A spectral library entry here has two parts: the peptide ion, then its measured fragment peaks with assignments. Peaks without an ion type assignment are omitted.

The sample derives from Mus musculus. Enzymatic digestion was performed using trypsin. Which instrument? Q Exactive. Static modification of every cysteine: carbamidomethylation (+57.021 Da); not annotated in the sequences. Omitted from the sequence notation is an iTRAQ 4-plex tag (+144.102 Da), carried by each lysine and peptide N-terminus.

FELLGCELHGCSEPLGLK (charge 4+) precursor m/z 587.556
102.055 9 imm(E)
110.071 32 imm(H)
120.081 18 imm(F)
145.109 21 cleaved tag
291.215 89 y(1)
336.232 12 y(5) 2+
404.299 20 y(2)
421.220 17 b(2)
461.320 100 y(3)
506.309 9 a(3)
534.302 35 b(3)
574.405 21 y(4)
622.318 13 b(9) 2+
647.386 17 b(4)
650.830 11 b(10) 2+
671.459 13 y(5)
730.843 12 b(11) 2+
733.385 22 y(12)-H2O 2+
765.352 12 b(12)-H2O 2+
774.360 8 b(12) 2+
829.876 9 b(13)-H2O 2+
838.880 13 b(13) 2+
993.485 21 b(7)
1106.567 10 b(8)
Assignment confidence: 99%

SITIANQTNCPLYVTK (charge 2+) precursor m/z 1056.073
136.075 11 imm(Y)
145.109 38 cleaved tag
204.148 7 a(1)
232.141 50 b(1)
291.214 53 y(1)
317.231 10 a(2)
345.225 24 b(2)
371.175 16 internal CPL
374.206 12 internal PLY
392.263 73 y(2)
428.263 100 b(3)-H2O
446.273 58 b(3)
491.333 37 y(3)
531.360 16 a(4)
541.346 39 b(4)-H2O
559.358 23 b(4)
611.321 26 y(9)-H2O 2+
630.394 29 b(5)
654.394 35 y(4)
744.439 21 b(6)
864.528 33 y(6)
1024.564 18 y(7)
Assignment confidence: 99%

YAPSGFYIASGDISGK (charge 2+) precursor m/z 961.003
136.075 30 imm(Y)
145.108 90 cleaved tag
224.103 15 internal PSG-H2O
242.113 29 internal PSG
280.178 37 a(1)
291.214 71 y(1)
292.129 19 internal SGF
308.172 87 b(1)
331.125 16 internal ASGD
348.236 88 y(2)
379.208 58 b(2)
389.181 34 internal PSGF
435.268 94 y(3)
548.352 100 y(4)
552.244 31 internal PSGFY
620.318 18 b(5)
663.383 20 y(5)
720.403 59 y(6)
739.390 49 a(6)
767.385 47 b(6)
807.434 62 y(7)
860.459 18 y(8)-H2O
878.466 97 y(8)
930.450 24 b(7)
991.554 58 y(9)
1154.619 23 y(10)
Assignment confidence: 99%

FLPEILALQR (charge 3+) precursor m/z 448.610
102.055 7 imm(E)
120.081 100 imm(F)
145.108 21 cleaved tag
157.134 9 internal LA-CO
158.092 8 y(1)-NH3
175.119 39 y(1)
185.128 5 internal LA
227.102 6 internal PE
286.152 10 y(2)-NH3
292.178 22 b(1)
303.176 11 y(2)
340.187 5 internal LPE
405.262 32 b(2)
416.260 24 y(3)
487.298 51 y(4)
600.383 27 y(5)
603.364 6 a(4)
631.357 33 b(4)
744.439 6 b(5)
Assignment confidence: 99%